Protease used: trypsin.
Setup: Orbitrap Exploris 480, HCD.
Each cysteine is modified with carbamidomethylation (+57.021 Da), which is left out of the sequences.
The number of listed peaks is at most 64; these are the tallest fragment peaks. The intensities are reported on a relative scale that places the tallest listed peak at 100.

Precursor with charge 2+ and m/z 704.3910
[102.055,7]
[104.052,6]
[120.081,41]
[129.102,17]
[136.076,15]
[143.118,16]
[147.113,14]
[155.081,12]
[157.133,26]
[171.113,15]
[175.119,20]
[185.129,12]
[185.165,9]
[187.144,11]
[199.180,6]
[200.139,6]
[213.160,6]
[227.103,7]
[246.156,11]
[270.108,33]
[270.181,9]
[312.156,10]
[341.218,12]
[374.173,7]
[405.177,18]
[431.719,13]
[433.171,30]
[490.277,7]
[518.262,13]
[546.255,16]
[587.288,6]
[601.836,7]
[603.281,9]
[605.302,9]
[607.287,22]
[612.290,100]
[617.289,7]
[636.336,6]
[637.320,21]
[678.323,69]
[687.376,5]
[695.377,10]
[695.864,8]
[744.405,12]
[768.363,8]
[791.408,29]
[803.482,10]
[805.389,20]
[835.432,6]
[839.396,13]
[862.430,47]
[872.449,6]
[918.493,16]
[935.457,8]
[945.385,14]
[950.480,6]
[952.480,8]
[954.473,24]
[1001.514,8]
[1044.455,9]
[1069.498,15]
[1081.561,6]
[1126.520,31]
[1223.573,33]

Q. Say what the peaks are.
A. y1 (175.119) | y2 (246.156) | y7 (803.482) | y9 (1081.561) | b2 (171.113) | b4 (490.277) | b5 (605.302) | b8 (918.493) | b5-H2O (587.288) | a2 (143.118) | prec-H2O++ (695.377) | immonium F (120.081) | immonium Y (136.076)

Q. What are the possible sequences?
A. GLRYDLTVPFAR (0.99)
Probable second peptide in the scan: ALPGDYIATMEAR [z=2] - b2 (185.129) | y5 (607.287) | b6 (617.289) | y6 (678.323) | y7 (791.408) | y8 (954.473) | y9 (1069.498) | y10 (1126.520) | y11 (1223.573)